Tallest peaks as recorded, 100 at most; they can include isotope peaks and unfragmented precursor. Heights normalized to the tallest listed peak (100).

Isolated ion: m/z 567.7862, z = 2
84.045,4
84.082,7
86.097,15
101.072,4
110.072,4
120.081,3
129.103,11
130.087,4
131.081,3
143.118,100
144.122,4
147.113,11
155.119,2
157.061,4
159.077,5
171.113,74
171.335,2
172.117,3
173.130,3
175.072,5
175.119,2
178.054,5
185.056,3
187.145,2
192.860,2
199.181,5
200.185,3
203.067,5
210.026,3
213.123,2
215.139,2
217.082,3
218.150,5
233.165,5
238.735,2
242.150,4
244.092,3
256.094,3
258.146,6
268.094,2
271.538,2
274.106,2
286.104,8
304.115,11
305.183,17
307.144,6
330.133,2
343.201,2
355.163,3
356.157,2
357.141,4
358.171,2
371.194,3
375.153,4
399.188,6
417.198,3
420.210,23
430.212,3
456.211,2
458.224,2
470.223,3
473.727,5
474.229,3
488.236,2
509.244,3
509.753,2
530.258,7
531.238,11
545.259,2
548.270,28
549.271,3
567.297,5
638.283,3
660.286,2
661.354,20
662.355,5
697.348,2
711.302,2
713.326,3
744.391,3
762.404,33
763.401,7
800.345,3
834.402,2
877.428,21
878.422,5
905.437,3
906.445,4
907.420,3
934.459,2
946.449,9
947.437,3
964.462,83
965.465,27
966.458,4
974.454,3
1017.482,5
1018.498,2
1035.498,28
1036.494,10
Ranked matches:
* VASDTLQDSAK, probability 99%
Monoisotopic mass: 1133.5564 Da
Intensity explained: 84%
Cleavages seen: 10 of 10
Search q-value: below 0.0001
Source protein: J domain-containing protein (FUG_LOCUS35116, A0A2H3G0V8)
Neutral mass: 1133.558 Da
Ion assignments:
84.045  Imm-Q-NH3
84.082  Imm-K-NH3
86.097  Imm-L/I
101.072  Imm-Q
129.103  y1-H2O
130.087  y1-NH3
131.081  AS-CO internal
143.118  a2
144.122  a2 13C
147.113  y1
159.077  AS internal
171.113  b2
172.117  b2 13C
175.072  SD-CO internal
185.056  SD-H2O internal
187.145  TL-CO internal
203.067  SD internal
215.139  TL internal
217.082  DT internal
218.150  y2
242.150  LQ internal
244.092  QD internal
256.094  ASD-H2O internal
258.146  b3
274.106  ASD internal
286.104  SDT-H2O internal
304.115  SDT internal
305.183  y3
343.201  TLQ internal
355.163  b4-H2O
375.153  ASDT internal
417.198  SDTL internal
420.210  y4
430.212  y8-H2O(2+)
456.211  b5-H2O
458.224  DTLQ internal
473.727  y9-H2O(2+)
474.229  y9-H2O(2+) 13C
509.244  y10-H2O(2+)
530.258  y5-H2O
531.238  y5-NH3
548.270  y5
549.271  y5 13C
661.354  y6
662.355  y6 13C
697.348  b7-H2O
744.391  y7-H2O
762.404  y7
763.401  y7 13C
877.428  y8
946.449  y9-H2O
947.437  y9-NH3
964.462  y9
965.465  y9 13C
1017.482  y10-H2O
1035.498  y10
1036.494  y10 13C

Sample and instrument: Species: Fusarium graminearum. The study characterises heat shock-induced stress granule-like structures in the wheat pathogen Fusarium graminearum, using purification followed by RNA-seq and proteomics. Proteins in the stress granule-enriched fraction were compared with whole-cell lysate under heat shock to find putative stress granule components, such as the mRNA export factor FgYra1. Recorded for this sample: extract: stress granule-enriched fraction. Digestion protease: trypsin. Acquisition instrument: Q Exactive.